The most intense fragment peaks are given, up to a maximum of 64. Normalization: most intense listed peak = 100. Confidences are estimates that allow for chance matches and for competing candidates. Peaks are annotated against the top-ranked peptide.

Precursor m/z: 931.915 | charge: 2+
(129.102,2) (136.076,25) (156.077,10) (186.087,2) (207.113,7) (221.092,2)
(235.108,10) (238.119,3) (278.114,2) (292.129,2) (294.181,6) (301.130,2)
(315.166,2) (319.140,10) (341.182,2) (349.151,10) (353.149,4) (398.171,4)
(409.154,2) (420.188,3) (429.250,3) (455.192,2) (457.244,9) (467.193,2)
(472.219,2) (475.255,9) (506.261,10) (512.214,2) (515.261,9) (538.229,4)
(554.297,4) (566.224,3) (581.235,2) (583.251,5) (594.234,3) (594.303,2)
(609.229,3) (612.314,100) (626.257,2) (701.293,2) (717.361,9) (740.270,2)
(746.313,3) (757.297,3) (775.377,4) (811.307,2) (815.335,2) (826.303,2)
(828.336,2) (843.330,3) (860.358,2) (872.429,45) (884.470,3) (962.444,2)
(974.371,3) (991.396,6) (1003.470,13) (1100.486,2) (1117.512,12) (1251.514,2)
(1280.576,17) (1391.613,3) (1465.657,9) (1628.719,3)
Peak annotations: y1 (156.077); y2 (319.140); y4 (515.261); y5 (612.314); y6 (775.377); y7 (872.429); y8 (1003.470); y9 (1117.512); y10 (1280.576); y12 (1465.657); y13 (1628.719); b2 (235.108); b3 (398.171); b4 (455.192); b5 (583.251); b6 (746.313); b7 (860.358); b8 (991.396); b10 (1251.514); y2-H2O (301.130); y9-NH3 (1100.486); y11-NH3 (1391.613); b5-NH3 (566.224); b7-NH3 (843.330); b8-NH3 (974.371); a2 (207.113); internal GQ (186.087); internal YG (221.092); internal YN (278.114); internal QY (292.129); internal PPV (294.181); internal YGQ (349.151); internal YNM (409.154); internal AYGQ (420.188); internal YPPV (457.244); internal YGQY (512.214); internal PYPPV (554.297); internal PYPPVY (717.361); immonium Y (136.076)
Likeliest peptide: YAYGQYNMPYPPVYH
Estimated confidence: 99%
Modified residues: none
Calculated monoisotopic mass: 1861.8134 Da
Intensity explained: 83%
Precursor neutral mass: 1861.815 Da
Order not fixed by the main ion series: Y1-A2, P12-V13

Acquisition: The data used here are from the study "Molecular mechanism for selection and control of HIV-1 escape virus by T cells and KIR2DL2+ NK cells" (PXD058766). The study's record names Homo sapiens and Human immunodeficiency virus 1. Sample details: strain: CD4.221-C*12:02; material: B lymphoblastoid cells; treatment: HIV-1 NL4-3 PolV472A infection; genotype: virus Pol V472A mutant; time: 3 days post infection; extract: HLA class I peptides (W6/32 immunoprecipitation); fraction: even fraction pool. The spectra come from peptides that were not subjected to protease digestion. Data acquired on Q Exactive HF.